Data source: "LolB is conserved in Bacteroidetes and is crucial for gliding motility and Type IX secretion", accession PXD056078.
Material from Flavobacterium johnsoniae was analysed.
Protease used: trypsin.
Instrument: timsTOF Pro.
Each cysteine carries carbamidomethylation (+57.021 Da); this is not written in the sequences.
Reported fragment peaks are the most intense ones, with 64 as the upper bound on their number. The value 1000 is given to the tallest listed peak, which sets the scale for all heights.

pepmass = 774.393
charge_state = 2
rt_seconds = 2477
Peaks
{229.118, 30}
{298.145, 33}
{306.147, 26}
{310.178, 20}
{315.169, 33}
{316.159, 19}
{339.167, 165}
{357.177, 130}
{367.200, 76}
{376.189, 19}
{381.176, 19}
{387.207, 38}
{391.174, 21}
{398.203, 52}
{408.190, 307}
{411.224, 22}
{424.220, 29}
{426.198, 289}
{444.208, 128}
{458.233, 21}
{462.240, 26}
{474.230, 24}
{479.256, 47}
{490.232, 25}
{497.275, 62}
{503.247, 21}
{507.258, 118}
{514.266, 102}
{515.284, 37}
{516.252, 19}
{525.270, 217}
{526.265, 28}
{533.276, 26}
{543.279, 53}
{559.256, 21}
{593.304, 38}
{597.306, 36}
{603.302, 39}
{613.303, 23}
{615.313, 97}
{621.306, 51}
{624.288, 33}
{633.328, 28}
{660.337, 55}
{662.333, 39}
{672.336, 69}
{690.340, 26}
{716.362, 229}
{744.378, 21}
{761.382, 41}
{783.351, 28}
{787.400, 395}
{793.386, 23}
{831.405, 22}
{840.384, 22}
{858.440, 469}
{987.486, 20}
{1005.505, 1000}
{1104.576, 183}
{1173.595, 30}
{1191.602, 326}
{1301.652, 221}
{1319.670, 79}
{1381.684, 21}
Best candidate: EVQSVFAATTFGYK (confidence 99%)
Modifications: none; Chemical formula: C72H106N16O22; Theoretical neutral mass: 1546.7668 Da; Share of listed intensity explained: 77%; Bonds covered: 11 of 13; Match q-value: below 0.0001; Protein: TonB-linked outer membrane protein, SusC/RagA family (SAMN05444388_10228, A0A1M5IBV6); Residues: 573-586; Residues whose order the peaks leave open: E1-V2, Y13-K14
Fragment assignments: 1005.505 is y9; 858.440 is y8; 787.400 is y7; 1191.602 is y11; 426.198 is b4-H2O; 716.362 is y6; 1301.652 is y12-H2O; 525.270 is b5-H2O; 1104.576 is y10; 339.167 is b3-H2O; 357.177 is b3; 444.208 is b4; 514.266 is y4; 615.313 is y5; 1319.670 is y12; 367.200 is y3; 672.336 is b6-H2O; 660.337 is y12^2; 543.279 is b5; 761.382 is b7; 515.284 is a5; 597.306 is y5-H2O; 315.169 is internal VQS; 1173.595 is y11-H2O; 229.118 is b2; 690.340 is b6; 306.147 is internal TFG; 310.178 is y2; 987.486 is y9-H2O